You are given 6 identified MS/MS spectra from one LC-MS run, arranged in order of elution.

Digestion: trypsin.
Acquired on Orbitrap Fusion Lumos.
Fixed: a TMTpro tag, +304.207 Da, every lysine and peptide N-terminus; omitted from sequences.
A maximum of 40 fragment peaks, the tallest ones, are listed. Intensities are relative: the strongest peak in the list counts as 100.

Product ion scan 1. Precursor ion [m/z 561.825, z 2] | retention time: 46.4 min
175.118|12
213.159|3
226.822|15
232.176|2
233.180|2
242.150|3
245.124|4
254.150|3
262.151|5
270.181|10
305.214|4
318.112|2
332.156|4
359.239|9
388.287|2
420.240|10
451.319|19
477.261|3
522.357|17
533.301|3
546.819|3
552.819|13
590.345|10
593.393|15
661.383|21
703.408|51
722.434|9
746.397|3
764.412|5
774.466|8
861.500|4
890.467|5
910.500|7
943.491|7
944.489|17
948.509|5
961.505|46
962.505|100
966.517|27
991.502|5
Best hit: DGLALSSR 0.99
Matched peaks: 703.408 -> y7, 661.383 -> b4, 552.819 -> p-H2O++, 175.118 -> y1, 590.345 -> b3, 420.240 -> b1, 774.466 -> b5, 262.151 -> y2, 332.156 -> y3-NH3, 245.124 -> y2-NH3, 861.500 -> b6, 305.214 -> whole tag, 242.150 -> internal-GLA, 533.301 -> y5, 477.261 -> b2

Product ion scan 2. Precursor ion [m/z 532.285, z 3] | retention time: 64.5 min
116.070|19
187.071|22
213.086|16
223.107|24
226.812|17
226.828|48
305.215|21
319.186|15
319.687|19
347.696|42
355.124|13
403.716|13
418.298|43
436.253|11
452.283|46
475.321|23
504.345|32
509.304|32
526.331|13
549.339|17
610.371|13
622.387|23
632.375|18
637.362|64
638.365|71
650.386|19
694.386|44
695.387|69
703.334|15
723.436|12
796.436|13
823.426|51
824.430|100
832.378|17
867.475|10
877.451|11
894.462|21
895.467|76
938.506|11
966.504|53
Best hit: MLTIEDNAEVR 0.90
Matched peaks: 622.387 -> a3, 305.215 -> whole tag, 650.386 -> b3, 632.375 -> b3-H2O, 549.339 -> b2, 832.378 -> y7, 703.334 -> y6, 436.253 -> b1

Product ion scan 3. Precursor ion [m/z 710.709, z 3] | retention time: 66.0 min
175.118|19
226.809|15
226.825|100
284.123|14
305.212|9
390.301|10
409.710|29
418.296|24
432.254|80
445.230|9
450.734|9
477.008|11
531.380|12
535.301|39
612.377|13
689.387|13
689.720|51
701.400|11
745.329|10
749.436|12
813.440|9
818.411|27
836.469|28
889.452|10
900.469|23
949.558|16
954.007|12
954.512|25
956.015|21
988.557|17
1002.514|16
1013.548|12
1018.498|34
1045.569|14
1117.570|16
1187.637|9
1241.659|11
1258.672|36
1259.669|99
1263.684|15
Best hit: ETPADAEVISHQLM[Oxidation]LR 0.99
Matched peaks: 535.301 -> b2, 1018.498 -> b7, 836.469 -> y7-CH4SO, 818.411 -> b5, 900.469 -> y7, 175.118 -> y1, 949.558 -> y8-CH4SO, 1117.570 -> b8, 284.123 -> internal-PAD, 612.377 -> y5-CH4SO, 1013.548 -> y8, 749.436 -> y6-CH4SO, 1241.659 -> y10, 889.452 -> b6, 450.734 -> y7++, 305.212 -> whole tag, 813.440 -> y6

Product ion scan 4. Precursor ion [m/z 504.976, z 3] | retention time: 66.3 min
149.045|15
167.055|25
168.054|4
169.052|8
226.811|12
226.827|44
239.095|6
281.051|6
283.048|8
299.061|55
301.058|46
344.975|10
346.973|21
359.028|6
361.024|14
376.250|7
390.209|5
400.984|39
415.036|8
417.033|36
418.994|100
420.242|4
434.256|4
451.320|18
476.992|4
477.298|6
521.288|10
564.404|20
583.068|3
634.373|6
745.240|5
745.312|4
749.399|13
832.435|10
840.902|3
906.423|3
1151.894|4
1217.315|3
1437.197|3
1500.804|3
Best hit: DTIDTVLK 0.90
Matched peaks: 564.404 -> y2, 451.320 -> y1, 749.399 -> b4, 521.288 -> b2, 832.435 -> b5-H2O, 634.373 -> b3, 420.242 -> b1

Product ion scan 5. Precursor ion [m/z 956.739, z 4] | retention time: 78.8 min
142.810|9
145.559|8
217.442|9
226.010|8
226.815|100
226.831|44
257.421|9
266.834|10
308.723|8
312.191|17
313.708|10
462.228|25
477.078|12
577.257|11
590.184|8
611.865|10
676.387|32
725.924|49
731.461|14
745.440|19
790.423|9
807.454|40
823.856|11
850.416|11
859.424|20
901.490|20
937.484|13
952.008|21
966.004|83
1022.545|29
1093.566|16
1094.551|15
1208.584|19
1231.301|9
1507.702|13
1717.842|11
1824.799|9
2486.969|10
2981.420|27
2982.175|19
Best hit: DIKEQEVYMGEIPLM[Oxidation]TDNGTFVINGTER 0.90
Matched peaks: 966.004 -> b11++, 725.924 -> b7++, 807.454 -> b8++, 676.387 -> b6++, 1022.545 -> b12++, 462.228 -> y4, 901.490 -> b10++, 1093.566 -> y10, 611.865 -> b5++

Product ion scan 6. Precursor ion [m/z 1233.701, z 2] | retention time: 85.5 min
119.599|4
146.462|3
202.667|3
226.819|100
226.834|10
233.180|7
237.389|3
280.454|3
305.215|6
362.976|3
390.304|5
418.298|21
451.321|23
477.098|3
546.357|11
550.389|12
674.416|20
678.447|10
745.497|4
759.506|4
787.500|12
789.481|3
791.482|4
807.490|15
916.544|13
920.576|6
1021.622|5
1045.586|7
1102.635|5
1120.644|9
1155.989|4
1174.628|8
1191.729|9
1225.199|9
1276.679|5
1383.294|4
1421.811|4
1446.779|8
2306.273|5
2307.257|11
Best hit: LQQIEEETGLTIEQVK 0.99
Matched peaks: 451.321 -> y1, 418.298 -> b1, 674.416 -> b3, 807.490 -> y4, 916.544 -> b5, 550.389 -> y2, 787.500 -> b4, 546.357 -> b2, 678.447 -> y3, 1225.199 -> p-NH3++, 1191.729 -> y8, 1174.628 -> b7, 1045.586 -> b6, 305.215 -> whole tag, 920.576 -> y5, 1021.622 -> y6, 390.304 -> a1, 759.506 -> a4, 1421.811 -> y10, 789.481 -> y4-H2O